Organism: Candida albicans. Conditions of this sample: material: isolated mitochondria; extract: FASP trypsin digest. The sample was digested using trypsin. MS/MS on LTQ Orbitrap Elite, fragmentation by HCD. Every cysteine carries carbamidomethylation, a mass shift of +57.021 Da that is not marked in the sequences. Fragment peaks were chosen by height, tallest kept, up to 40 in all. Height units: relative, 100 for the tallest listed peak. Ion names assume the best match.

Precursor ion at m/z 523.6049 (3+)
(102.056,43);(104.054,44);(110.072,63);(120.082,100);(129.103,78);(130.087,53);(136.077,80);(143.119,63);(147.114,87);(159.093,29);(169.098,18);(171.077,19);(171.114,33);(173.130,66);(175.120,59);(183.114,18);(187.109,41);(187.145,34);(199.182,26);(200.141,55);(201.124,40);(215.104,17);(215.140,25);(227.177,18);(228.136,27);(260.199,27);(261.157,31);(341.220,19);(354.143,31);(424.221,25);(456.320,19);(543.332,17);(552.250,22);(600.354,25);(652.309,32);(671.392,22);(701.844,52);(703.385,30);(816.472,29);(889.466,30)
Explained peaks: 147.114 y1 +K | 261.157 y2 +N | 424.221 y3 +Y | 171.114 b2 +LG | 129.103 y1-H2O | 130.087 y1-NH3 | 143.119 a2 | 102.056 imm. E | 136.077 imm. Y
Best candidate: LGNYENVEILYNK, probability 0.90
Modified residues: none | Calculated mass: 1567.7882 Da | Error: +3.0 ppm | Bonds covered: 4 of 12 | Protein: ATP synthase subunit gamma (ATP3, A0A1D8PRY3) | Species: Candida albicans | Residues the ladder does not order: L1-G2, N3-L10